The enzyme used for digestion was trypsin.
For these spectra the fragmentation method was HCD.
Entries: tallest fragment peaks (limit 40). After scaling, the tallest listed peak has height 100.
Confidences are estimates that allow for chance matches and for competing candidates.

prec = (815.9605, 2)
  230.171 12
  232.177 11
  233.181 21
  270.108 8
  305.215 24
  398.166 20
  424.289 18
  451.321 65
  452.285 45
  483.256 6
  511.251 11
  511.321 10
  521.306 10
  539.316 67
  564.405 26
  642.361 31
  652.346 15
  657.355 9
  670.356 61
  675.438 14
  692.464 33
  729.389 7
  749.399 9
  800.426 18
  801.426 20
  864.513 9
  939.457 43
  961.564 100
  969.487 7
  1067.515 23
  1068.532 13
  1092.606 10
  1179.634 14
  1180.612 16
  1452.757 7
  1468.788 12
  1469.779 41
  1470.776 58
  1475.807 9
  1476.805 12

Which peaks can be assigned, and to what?
* 451.32 = y1+ +K(tmtpro)
* 564.41 = y2+ +I
* 692.46 = y3+ +Q
* 864.51 = y5+ +GD
* 961.56 = y6+ +P
* 1092.61 = y7+ +M
* 1179.63 = y8+ +S
* 452.29 = b1+ +(tmtpro)-F
* 539.32 = b2+ +S
* 670.36 = b3+ +M
* 939.46 = b6+ +PGD
* 1067.52 = b7+ +Q
* 675.44 = y3-NH3+
* 521.31 = b2-H2O+
* 652.35 = b3-H2O+
* 749.40 = b4-H2O+
* 424.29 = a1+
* 511.32 = a2+
* 642.36 = a3+
* 270.11 = int. PGD
* 398.17 = int. PGDQ
* 511.25 = int. PGDQI
* 305.22 = intact tag

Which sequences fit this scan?
(tmtpro)-FSMPGDQIK(tmtpro)
Conf.: 99%

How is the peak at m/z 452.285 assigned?
What appears at m/z 452.285 is b1+, namely the first residue (F), charge 1+.